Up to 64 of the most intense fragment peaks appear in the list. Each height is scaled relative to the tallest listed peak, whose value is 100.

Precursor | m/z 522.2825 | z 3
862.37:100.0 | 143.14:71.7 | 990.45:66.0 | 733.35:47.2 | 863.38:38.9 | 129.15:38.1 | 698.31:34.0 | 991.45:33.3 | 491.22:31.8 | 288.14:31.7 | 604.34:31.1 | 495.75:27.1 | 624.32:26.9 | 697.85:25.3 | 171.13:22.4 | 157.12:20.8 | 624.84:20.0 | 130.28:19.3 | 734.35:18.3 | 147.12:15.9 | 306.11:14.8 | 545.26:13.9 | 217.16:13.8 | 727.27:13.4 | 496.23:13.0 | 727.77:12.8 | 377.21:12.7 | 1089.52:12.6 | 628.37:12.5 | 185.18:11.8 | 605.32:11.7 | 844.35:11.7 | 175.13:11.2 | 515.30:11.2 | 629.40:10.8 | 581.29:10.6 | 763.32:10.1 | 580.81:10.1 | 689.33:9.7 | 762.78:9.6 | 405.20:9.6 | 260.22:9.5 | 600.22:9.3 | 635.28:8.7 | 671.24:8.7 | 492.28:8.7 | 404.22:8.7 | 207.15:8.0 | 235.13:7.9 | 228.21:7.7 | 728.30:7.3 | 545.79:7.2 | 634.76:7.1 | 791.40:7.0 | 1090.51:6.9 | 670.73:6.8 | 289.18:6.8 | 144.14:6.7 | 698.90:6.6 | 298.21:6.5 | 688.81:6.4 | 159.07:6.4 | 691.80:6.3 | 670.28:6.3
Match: AVFSAVKEELSTQR
Probability correct: 99%
Modified residues: none; Theoretical neutral mass: 1563.8257 Da; Precursor mass error: -0.0 ppm; Intensity explained: 64%; Bonds covered: 11 of 13; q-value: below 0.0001; Precursor neutral mass: 1563.826 Da
Annotated peaks: a2 143.14; y1-18 157.12; b2 171.13; y1 175.13; b6^2+ 288.14; a4 377.21; y3 404.22; b4 405.20; y4 491.22; y4 13C 492.28; y8^2+ 495.75; y9^2+ 545.26; y10^2+ 580.81; y5 604.34; y5 13C 605.32; y11^2+ 624.32; y12-18^2+ 688.81; y12^2+ 698.31; y6 733.35; y6 13C 734.35; y7-18 844.35; y7 862.37; y7 13C 863.38; y8 990.45; y8 13C 991.45; y9 1089.52; y9 13C 1090.51

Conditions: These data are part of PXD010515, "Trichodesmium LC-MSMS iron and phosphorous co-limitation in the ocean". Species: Trichodesmium erythraeum IMS101. Sample details: strain: IMS101. Protein digestion was performed with trypsin. Measurements were performed with Orbitrap Fusion as the instrument. Fragment masses are of low resolution, good to about 0.5 m/z.